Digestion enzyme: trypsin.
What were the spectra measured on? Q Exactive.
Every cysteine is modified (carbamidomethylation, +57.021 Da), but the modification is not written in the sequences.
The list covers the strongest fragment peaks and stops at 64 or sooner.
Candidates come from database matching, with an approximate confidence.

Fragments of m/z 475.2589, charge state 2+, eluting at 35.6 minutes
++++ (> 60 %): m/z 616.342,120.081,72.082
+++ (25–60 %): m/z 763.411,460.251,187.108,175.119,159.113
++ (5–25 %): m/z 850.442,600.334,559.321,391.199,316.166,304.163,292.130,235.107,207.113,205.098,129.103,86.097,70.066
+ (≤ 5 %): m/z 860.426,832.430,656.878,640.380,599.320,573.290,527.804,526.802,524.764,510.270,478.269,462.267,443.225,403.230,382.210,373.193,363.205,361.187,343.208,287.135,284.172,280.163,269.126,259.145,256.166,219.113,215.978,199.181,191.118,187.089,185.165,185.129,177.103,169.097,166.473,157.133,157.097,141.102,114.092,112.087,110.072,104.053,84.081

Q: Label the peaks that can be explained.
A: y1 at 175.119; y2 at 304.163; y3 at 403.230; y4 at 460.251; y5 at 559.321; y5^2 at 280.163; y6 at 616.342; y7 at 763.411; y7^2 at 382.210; y8 at 850.442; b2 at 187.108; b4 at 391.199; y2-NH3 at 287.135; y4-NH3 at 443.225; y6-NH3 at 599.320; y8-H2O at 832.430; b2-H2O at 169.097; b3-H2O at 316.166; a2 at 159.113; a4 at 363.205; internal GV-CO at 129.103; internal GV at 157.097; internal FG-CO at 177.103; internal FG at 205.098; internal SF-CO at 207.113; internal SF at 235.107; internal VGV at 256.166; internal SFG at 292.130; internal FGVG at 361.187; V immonium at 72.082; R-NH3 immonium at 112.087; F immonium at 120.081

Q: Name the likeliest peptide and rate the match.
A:
* VSFGVGVER, probability 0.99

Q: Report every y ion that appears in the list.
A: y1, y2, y3, y4, y5, y6, y7 and y8.